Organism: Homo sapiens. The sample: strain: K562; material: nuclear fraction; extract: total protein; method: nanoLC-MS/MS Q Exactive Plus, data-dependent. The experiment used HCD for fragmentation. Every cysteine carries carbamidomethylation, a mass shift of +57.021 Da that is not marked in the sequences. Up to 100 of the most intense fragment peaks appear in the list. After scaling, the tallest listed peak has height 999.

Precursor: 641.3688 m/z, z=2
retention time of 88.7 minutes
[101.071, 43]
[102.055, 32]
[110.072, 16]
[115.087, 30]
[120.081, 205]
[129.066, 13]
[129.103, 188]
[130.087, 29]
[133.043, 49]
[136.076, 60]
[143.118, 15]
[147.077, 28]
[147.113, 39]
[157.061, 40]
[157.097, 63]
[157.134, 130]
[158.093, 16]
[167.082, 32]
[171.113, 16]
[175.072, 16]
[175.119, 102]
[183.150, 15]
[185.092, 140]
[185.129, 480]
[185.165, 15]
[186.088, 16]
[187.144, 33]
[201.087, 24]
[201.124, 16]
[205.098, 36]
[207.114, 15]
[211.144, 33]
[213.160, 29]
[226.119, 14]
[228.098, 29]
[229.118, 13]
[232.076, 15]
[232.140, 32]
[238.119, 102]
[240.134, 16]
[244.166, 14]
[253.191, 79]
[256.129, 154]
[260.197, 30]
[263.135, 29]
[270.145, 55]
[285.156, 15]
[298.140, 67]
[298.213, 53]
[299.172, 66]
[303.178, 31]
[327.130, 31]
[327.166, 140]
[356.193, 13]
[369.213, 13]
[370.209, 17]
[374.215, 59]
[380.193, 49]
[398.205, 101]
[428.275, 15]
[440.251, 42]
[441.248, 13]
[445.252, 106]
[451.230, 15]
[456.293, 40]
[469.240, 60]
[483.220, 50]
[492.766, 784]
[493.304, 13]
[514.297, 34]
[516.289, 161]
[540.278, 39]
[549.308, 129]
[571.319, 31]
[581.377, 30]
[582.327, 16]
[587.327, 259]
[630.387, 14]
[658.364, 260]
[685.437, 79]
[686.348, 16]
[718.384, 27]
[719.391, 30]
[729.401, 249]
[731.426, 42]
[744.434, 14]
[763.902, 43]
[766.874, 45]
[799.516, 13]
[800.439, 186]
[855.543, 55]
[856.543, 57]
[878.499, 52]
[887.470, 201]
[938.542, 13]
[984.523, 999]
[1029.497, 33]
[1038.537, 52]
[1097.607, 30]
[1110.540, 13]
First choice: LAIPSAAAAAAAAGR (prob. 99%)
Modifications: none | Molecular formula: C55H96N18O17 | Precursor mass error: +2.3 ppm | Species: Homo sapiens | Measured neutral mass: 1280.723 Da | Residues whose order the peaks leave open: L1-A2
Ions assigned:
101.071  AG-CO internal
129.066  AG internal
157.097  PS-CO internal
157.134  a2
158.093  y1-NH3
167.082  PS-H2O internal
175.119  y1
183.150  IP-CO internal
185.092  PS internal
185.129  b2
211.144  IP internal
232.140  y2
238.119  PSA-H2O internal
256.129  PSA internal
285.156  AAAA internal
298.213  b3
303.178  y3
327.166  PSAA internal
369.213  AIPS internal
374.215  y4
398.205  PSAAA internal
445.252  y5
469.240  PSAAAA internal
492.766  y12++
516.289  y6
549.308  y13++
587.327  y7
658.364  y8
729.401  y9
800.439  y10
887.470  y11
984.523  y12
1097.607  y13